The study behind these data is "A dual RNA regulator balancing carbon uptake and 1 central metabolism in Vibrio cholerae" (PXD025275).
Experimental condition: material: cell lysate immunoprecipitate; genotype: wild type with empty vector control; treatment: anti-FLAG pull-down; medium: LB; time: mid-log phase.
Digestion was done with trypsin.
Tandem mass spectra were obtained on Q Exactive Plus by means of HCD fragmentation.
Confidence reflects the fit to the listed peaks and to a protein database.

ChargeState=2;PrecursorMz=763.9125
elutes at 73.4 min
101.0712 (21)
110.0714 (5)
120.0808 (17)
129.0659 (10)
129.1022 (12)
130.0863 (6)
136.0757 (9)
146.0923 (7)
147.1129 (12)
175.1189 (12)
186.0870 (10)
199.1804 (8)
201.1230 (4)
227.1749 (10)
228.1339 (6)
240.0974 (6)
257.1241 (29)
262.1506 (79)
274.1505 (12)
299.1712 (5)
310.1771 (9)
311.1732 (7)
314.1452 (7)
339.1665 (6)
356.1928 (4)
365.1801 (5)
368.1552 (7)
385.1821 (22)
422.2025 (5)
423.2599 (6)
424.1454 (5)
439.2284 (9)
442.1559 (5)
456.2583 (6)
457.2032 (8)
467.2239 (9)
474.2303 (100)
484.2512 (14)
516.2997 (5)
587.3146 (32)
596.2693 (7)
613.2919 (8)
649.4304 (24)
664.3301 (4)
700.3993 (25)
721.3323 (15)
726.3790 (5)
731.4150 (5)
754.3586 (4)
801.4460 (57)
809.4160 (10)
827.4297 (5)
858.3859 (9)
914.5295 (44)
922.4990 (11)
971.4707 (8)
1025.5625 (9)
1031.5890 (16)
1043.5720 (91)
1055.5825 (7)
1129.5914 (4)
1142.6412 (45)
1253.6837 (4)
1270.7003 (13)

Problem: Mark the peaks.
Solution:
y1 +R 175.12
y2 +S 262.15
y4 +PD 474.23
y5 +I 587.31
y6 +L 700.40
y7 +T 801.45
y8 +L 914.53
y9 +E 1043.57
y10 +V 1142.64
y11 +Q 1270.70
b2 +AG 129.07
b3 +Q 257.12
b4 +Q 385.18
b5 +V 484.25
b6 +E 613.29
b7 +L 726.38
b8 +T 827.43
y4-NH3 457.20
y9-H2O 1025.56
y11-NH3 1253.68
b3-NH3 240.10
b4-NH3 368.16
b5-NH3 467.22
b6-NH3 596.27
b8-H2O 809.42
b9-H2O 922.50
a2 101.07
a5 456.26
int(GQ) 186.09
int(LI-CO) 199.18
int(LI) 227.17
int(QV) 228.13
int(GQQ) 314.15
int(QQV) 356.19

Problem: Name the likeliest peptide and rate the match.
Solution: AGQQVELTLIPDSR
Assignment confidence: 0.99
Not ruled out: none

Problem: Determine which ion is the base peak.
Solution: m/z 474.2303 is assigned as y4, that is, the last 4 residues (PDSR), charge 1+.

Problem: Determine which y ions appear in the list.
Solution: y1, y2, y4, y5, y6, y7, y8, y9, y10 and y11.

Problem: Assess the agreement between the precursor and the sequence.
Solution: The m/z should be 763.9123 in theory, so the error is +0.3 ppm.

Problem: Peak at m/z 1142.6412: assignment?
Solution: m/z 1142.6412, ion y10, the last 10 residues (VELTLIPDSR), charge 1+.